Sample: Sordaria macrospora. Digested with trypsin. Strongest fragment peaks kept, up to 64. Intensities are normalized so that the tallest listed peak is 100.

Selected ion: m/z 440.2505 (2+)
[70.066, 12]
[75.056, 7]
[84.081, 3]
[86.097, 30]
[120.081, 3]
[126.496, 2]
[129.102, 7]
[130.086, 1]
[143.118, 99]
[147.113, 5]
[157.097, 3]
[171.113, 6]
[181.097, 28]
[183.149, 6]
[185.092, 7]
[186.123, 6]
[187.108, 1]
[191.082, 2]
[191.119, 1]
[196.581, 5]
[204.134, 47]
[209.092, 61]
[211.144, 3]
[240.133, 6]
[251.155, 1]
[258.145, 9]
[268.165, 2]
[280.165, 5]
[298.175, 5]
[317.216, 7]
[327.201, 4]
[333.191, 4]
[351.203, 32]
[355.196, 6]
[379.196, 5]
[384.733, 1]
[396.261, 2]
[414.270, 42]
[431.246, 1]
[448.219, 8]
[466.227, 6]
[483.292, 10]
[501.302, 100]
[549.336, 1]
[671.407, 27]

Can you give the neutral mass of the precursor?
Neutral mass = 2 × (m/z − 1.00728) = 878.486 Da.

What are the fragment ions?
y1 +K (147.113), y2 +G (204.134), y3 +I (317.216), y4 +P (414.270), y5 +S (501.302), y5 2+ (251.155), y7 +GI (671.407), y8 2+ +P (384.733), b2 +(pyro)-QP (209.092), b4 +GI (379.196), b5 +S (466.227), y1-H2O (129.102), y1-NH3 (130.086), y2-H2O (186.123), y2-NH3 (187.108), y4-H2O (396.261), y5-H2O (483.292), y7-H2O 2+ (327.201), b2-H2O (191.082), b5-H2O (448.219), a2 (181.097), a4 (351.203), precursor-H2O 2+ (431.246), internal-GI-CO (143.118), internal-SP-CO (157.097), internal-GI (171.113), internal-PI-CO (183.149), internal-SP (185.092), internal-PI (211.144), internal-GIS-H2O (240.133), internal-GIS (258.145), internal-PGI (268.165), internal-ISP-H2O (280.165), internal-ISP (298.175), internal-PGIS (355.196), Imm-P (70.066), Imm-K-NH3 (84.081), Imm-L/I (86.097)

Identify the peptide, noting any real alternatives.
* (pyro)-QPGISPIGK, 99%

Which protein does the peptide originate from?
Uncharacterized protein (SMACR_02451, A0A8S8ZND1), residues 191 to 199.

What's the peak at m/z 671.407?
The annotation at m/z 671.407 is y7, which stands for the last 7 residues (GISPIGK), charge 1+.

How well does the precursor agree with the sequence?
The mass error is +0.3 ppm, as the calculated m/z is 440.2504.